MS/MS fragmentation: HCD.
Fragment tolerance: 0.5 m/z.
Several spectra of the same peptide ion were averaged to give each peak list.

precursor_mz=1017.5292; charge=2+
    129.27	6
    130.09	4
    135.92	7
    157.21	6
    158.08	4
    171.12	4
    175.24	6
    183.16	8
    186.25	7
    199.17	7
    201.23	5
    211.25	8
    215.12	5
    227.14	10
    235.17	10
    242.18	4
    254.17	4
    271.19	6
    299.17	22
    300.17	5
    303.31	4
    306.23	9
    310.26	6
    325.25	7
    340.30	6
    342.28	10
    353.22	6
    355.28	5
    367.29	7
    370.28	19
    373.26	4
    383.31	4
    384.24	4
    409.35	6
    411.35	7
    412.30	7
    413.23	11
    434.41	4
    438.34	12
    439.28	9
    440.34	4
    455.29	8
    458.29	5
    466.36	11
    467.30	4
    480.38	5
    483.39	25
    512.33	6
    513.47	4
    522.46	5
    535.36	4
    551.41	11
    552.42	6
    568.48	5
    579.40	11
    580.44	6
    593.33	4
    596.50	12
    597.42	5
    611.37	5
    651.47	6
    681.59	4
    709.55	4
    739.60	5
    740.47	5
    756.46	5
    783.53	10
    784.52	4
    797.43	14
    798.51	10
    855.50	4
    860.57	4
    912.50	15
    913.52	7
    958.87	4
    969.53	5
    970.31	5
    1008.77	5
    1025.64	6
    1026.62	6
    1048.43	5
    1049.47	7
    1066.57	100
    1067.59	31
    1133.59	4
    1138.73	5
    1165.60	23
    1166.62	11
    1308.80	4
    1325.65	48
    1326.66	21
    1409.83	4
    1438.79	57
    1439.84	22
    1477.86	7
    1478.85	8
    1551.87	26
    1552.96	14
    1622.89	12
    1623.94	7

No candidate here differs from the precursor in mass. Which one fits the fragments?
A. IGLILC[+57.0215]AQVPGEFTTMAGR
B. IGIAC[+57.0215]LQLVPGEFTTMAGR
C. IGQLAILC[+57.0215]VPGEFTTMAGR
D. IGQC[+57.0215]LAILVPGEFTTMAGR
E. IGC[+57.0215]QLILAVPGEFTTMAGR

C, peptide IGQLAILC[+57.0215]VPGEFTTMAGR. Matched b and y ions by option: 10 for A, 12 for B, 19 for C, 12 for D and 11 for E.

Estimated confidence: near certain
Peak annotations: 175.24 = y1+, 303.31 = y3+, 434.41 = y4+, 535.36 = y5+, 783.53 = y7+, 912.50 = y8+, 969.53 = y9+, 1066.57 = y10+, 1165.60 = y11+, 1325.65 = y12+, 1438.79 = y13+, 1551.87 = y14+, 1622.89 = y15+, 171.12 = b2+, 299.17 = b3+, 412.30 = b4+, 483.39 = b5+, 596.50 = b6+, 709.55 = b7+, 157.21 = y1-H2O+, 215.12 = y2-NH3+, 1049.47 = y10-NH3+, 466.36 = b5-NH3+, 579.40 = b6-NH3+, 271.19 = a3+, 455.29 = a5+, 568.48 = a6+, 681.59 = a7+, 467.30 = b5-NH3+ M+1, 597.42 = b6+ M+1, 784.52 = y7+ M+1, 913.52 = y8+ M+1, 1067.59 = y10+ M+1, 1166.62 = y11+ M+1, 1326.66 = y12+ M+1, 1439.84 = y13+ M+1, 1552.96 = y14+ M+1, 1623.94 = y15+ M+1